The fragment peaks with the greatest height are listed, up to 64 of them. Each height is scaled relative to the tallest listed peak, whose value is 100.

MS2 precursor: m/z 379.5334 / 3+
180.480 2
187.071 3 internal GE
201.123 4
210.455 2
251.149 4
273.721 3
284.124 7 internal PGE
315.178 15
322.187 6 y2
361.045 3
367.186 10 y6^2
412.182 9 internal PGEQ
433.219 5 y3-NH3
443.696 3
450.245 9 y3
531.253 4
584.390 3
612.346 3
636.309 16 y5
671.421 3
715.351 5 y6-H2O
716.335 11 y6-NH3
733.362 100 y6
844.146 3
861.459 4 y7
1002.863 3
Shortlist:
* AGFKPGEQFR [99%]
PTMs: none
Chemical formula: C52H77N15O14
Mass error: +0.8 ppm
Intensity explained: 77%
Bonds covered: 5 of 9
Source protein: D-alanyl-D-alanine carboxypeptidase (dacA, Q8KCZ2)
Location: 106-115
Organism: Chlorobaculum tepidum
Observed mass: 1135.578 Da

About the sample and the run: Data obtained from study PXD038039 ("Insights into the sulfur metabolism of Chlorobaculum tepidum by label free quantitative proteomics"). The biological material was derived from Chlorobaculum tepidum TLS. Recorded for this sample: material: whole cell lysate; time: 40 hours post incubation. Peptides were produced with trypsin as the protease. How were the ions fragmented? By HCD.